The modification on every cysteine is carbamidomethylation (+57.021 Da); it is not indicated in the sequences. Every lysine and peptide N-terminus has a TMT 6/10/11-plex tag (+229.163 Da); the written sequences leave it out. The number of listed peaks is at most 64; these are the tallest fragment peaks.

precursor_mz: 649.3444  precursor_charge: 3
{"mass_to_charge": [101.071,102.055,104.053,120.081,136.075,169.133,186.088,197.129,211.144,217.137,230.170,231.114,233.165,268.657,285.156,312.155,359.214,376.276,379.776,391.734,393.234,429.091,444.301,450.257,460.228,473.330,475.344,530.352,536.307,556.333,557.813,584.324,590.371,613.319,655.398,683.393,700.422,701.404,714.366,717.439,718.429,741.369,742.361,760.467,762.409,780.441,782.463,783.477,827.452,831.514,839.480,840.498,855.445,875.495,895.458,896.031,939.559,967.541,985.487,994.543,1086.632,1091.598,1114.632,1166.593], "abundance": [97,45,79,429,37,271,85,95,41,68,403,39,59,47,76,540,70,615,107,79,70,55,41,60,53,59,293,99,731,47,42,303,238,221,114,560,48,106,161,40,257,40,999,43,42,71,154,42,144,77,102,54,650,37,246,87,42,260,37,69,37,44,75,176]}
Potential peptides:
1) YGYEIPVDMLCK (confident, 99%)
Theoretical neutral mass: 1945.0095 Da
Precursor mass error: +1.0 ppm
Explained intensity: 50%
Cleavages seen: 9 of 11
Protein: Proteasome subunit alpha type-6 (Psma6, P60901)
Position in protein: 105-116
Measured neutral mass: 1945.011 Da
Fragment matches: 376.276 (y1); 536.307 (y2); 268.657 (y2++); 895.458 (y5); 393.234 (b1); 450.257 (b2); 613.319 (b3); 742.361 (b4); 855.445 (b5); 1166.593 (b8); 714.366 (a4); 827.452 (a5); 312.155 (int(PVD)); 102.055 (imm E); 104.053 (imm M); 136.075 (imm Y); 230.170 (cleaved tag)

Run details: Material from Rattus norvegicus was analysed. Conditions of this sample: strain: INS-1E; material: cell lysate; medium: Krebs-Ringer bicarbonate HEPES buffer; multiplexed conditions: high glucose 16.7 mM and low glucose 2.5 mM at 5, 30 and 60 min. Digestion: trypsin. Mass spectrometer used: LTQ Orbitrap Elite.